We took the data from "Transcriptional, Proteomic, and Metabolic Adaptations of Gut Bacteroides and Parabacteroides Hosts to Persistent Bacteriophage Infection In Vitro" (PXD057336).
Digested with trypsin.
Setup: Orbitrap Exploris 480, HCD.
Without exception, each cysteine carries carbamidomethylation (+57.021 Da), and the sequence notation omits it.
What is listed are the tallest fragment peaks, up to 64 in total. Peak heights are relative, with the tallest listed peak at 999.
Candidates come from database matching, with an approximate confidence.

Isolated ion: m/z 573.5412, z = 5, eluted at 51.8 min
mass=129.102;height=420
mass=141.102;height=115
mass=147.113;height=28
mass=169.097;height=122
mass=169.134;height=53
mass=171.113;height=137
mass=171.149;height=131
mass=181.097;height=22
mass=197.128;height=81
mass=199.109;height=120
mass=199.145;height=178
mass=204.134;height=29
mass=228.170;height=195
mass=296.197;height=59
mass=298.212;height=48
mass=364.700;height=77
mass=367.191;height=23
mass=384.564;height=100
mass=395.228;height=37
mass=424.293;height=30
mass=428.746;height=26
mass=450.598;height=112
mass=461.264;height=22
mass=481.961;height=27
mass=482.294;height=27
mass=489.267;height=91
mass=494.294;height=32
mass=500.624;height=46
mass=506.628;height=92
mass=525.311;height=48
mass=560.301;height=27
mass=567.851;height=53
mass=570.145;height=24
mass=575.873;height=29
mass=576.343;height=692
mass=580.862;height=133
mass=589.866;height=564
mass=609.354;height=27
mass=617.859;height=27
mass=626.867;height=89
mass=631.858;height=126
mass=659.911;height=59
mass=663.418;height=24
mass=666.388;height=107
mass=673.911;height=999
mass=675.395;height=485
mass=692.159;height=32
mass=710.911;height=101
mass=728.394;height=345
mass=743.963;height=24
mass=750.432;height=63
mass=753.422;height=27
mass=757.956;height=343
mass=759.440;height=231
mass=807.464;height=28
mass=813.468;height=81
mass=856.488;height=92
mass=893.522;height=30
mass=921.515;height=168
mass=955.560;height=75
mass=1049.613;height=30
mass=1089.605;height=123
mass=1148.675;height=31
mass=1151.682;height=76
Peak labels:
- y1, 147.113
- y2, 204.134
- y5, 489.267
- y6, 560.301
- y8, 728.394
- y8^2, 364.700
- y9, 856.488
- y9^2, 428.746
- y10, 955.560
- y12, 1151.682
- y12^2, 576.343
- y12^3, 384.564
- y13^2, 626.867
- y14^2, 675.395
- y14^3, 450.598
- y15^2, 710.911
- y16^2, 759.440
- y16^3, 506.628
- y25^3, 813.468
- b2, 199.145
- b3, 298.212
- b11^2, 589.866
- b13^2, 673.911
- b14^3, 481.961
- b15^2, 757.956
- y1-H2O, 129.102
- y13-H2O^2, 617.859
- y14-H2O^2, 666.388
- y16-H2O^2, 750.432
- b11-H2O^2, 580.862
- a2, 171.149
- int. PA-CO, 141.102
- int. PA, 169.097
- int. PV-CO, 169.134
- int. PT-CO, 171.113
- int. PT-H2O, 181.097
- int. PV, 197.128
- int. PT, 199.109
- int. VK, 228.170
- int. PVV, 296.197
- int. PTPV, 395.228
- int. VVKP, 424.293
- int. PTPVV, 494.294
- b14^3+i, 482.294
Call: VVVKPVTRPTTPAPAPTPVVKPAAPSTGK
Confidence in the match: firm
Not ruled out: n/a
Theoretical neutral mass: 2862.6695 Da
Precursor error: +0.0 ppm
Bond coverage: 16 of 28
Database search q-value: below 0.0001